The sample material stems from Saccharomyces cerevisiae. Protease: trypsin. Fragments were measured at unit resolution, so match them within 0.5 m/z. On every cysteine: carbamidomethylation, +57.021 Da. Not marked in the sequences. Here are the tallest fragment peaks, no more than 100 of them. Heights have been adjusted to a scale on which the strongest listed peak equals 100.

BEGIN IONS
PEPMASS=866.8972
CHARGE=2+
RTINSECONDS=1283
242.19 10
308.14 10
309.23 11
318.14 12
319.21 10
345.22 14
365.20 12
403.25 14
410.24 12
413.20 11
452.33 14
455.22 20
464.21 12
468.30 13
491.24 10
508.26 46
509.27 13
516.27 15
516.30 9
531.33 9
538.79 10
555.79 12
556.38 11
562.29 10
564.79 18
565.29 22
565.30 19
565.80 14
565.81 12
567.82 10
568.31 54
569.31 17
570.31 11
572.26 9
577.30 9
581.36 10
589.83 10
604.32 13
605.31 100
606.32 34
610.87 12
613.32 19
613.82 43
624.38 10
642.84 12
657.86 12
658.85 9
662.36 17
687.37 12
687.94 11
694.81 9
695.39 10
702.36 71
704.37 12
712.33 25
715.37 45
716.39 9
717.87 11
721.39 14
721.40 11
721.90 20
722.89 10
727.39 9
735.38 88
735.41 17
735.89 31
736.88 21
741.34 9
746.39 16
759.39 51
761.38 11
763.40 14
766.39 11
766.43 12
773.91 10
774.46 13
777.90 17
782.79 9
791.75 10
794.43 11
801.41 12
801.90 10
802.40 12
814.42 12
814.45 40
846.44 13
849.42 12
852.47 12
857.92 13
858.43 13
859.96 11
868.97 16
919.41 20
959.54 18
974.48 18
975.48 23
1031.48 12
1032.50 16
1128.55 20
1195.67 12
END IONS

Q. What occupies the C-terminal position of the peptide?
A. Asparagine, i.e. N.

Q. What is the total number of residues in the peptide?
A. Peptide length = 15 residues.

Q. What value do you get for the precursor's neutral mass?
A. The neutral mass is 1731.780 Da, from (m/z − 1.00728) × 2.

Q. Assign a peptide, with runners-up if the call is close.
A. ESTHLFVCGPPPFMN
Certainty: almost certain

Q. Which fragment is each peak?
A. 508.26 y4; 605.31 y5; 702.36 y6; 759.39 y7; 919.41 y8; 318.14 b3; 455.22 b4; 568.31 b5; 715.37 b6; 814.45 b7; 974.48 b8; 1031.48 b9; 1128.55 b10; 735.38 b13++; 491.24 y4-NH3; 687.37 a6; 857.92 precursor-H2O++; 509.27 y4 isotope; 569.31 b5 isotope; 606.32 y5 isotope; 716.39 b6 isotope

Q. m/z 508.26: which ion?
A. mz=508.26; ion=y4; description=the last 4 residues (PFMN), charge 1+

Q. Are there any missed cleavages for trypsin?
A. It has none.

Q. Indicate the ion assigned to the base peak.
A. What appears at m/z 605.31 is y5, namely the last 5 residues (PPFMN), charge 1+.